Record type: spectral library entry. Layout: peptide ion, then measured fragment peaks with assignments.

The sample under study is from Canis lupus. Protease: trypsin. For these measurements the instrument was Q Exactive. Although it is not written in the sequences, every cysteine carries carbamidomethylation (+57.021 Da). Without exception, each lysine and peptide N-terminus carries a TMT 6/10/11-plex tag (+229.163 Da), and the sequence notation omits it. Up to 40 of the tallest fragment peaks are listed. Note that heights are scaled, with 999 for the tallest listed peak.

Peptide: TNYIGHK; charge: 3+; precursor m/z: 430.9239
110.071 ... 999 H immonium
157.134 ... 548
136.076 ... 395 Y immonium
746.359 ... 376
675.322 ... 360
546.279 ... 359
175.119 ... 319
185.129 ... 308
383.216 ... 247
246.157 ... 209
445.261 ... 192 b2
376.276 ... 174 y1
412.162 ... 150
608.325 ... 137 b3
192.111 ... 130
230.171 ... 130 tag ion
570.357 ... 124 y3
301.130 ... 118
102.055 ... 116
173.093 ... 109
329.159 ... 107
209.104 ... 100
366.191 ... 100
580.331 ... 90 a3
273.643 ... 89
257.171 ... 88 y2²⁺
201.087 ... 87
373.684 ... 81
360.030 ... 61
265.118 ... 57
501.211 ... 57
658.304 ... 51
657.311 ... 51
156.077 ... 49
247.108 ... 43
112.087 ... 43
529.254 ... 43
513.335 ... 38 y2
361.026 ... 38
158.093 ... 37
How sure: 98%

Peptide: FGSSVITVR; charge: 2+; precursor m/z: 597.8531
230.170 ... 999 tag ion
175.119 ... 853 y1
1037.580 ... 491
136.076 ... 473
707.392 ... 430 b5
376.275 ... 286
608.324 ... 286 b4
818.472 ... 249 y8
820.476 ... 222 b6
1036.584 ... 206
158.092 ... 167 y1-NH3
921.525 ... 154 b7
110.071 ... 153
120.081 ... 152 F immonium
173.128 ... 143 internal TV-CO
965.541 ... 136
248.180 ... 134
679.398 ... 134 a5
717.360 ... 120
201.123 ... 118 internal TV
575.843 ... 118
377.238 ... 109 b1
349.244 ... 106 a1
257.161 ... 105 y2-NH3
112.087 ... 104 R-NH3 immonium
188.159 ... 99
475.343 ... 96
402.218 ... 93
816.430 ... 88
903.514 ... 87 b7-H2O
588.849 ... 87 p-H2O²⁺
1020.568 ... 84
344.214 ... 84
116.070 ... 81
274.188 ... 79 y2
358.208 ... 79 y3-NH3
247.128 ... 78
521.291 ... 77 b3
635.374 ... 75
689.358 ... 73
How sure: 99%

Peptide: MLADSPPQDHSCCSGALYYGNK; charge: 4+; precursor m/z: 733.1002
136.076 ... 999 Y immonium
547.340 ... 455 y3
230.170 ... 275 tag ion
710.403 ... 254 y4
972.416 ... 225 b16²⁺
376.276 ... 179 y1
660.358 ... 146 b4
490.318 ... 131 y2
447.313 ... 120
747.391 ... 117 b5
936.896 ... 103 b15²⁺
1028.960 ... 90 b17²⁺
110.071 ... 79 H immonium
873.468 ... 71 y5
119.049 ... 67
299.139 ... 66
930.481 ... 61
958.414 ... 58
661.351 ... 49
927.892 ... 48 b15-H2O²⁺
133.043 ... 47 C(cam) immonium
120.081 ... 43
361.211 ... 41 b1
1048.480 ... 39
1184.586 ... 38 b9
684.406 ... 37
342.705 ... 36
474.292 ... 35 b2
530.346 ... 34
784.857 ... 33 b12²⁺
919.441 ... 32
537.333 ... 31
560.398 ... 31
545.333 ... 31 b3
864.872 ... 31 b13²⁺
533.280 ... 31
424.250 ... 30
704.837 ... 28 b11²⁺
249.159 ... 27
221.092 ... 26 internal YG
How sure: 99%